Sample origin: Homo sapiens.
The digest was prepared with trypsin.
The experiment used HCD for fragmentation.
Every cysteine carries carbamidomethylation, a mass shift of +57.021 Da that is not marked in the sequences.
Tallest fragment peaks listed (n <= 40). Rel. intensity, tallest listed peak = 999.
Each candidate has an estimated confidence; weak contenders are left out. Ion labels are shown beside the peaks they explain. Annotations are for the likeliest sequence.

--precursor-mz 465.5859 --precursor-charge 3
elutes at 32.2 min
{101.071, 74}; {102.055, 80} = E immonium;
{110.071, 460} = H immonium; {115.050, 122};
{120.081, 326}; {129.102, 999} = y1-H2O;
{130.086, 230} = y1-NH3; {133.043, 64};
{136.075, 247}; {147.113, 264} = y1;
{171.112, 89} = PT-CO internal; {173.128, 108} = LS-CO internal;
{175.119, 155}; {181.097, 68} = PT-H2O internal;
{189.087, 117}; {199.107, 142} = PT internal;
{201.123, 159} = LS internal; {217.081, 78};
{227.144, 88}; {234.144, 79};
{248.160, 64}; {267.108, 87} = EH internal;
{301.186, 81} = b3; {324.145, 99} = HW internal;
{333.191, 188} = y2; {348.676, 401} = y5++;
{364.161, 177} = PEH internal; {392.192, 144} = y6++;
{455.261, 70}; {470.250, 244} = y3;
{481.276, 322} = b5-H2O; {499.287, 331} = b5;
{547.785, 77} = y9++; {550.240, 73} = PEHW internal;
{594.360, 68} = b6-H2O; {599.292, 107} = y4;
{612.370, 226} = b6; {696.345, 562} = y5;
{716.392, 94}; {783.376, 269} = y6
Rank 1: KTAPTLSPEHWK, probability 0.99
Calculated monoisotopic mass: 1393.7354 Da
Precursor mass error: +0.3 ppm
Intensity explained: 79%
Source protein: Chromosome alignment-maintaining phosphoprotein 1 (CHAMP1, Q96JM3)
Taxon: Homo sapiens
Observed mass: 1393.736 Da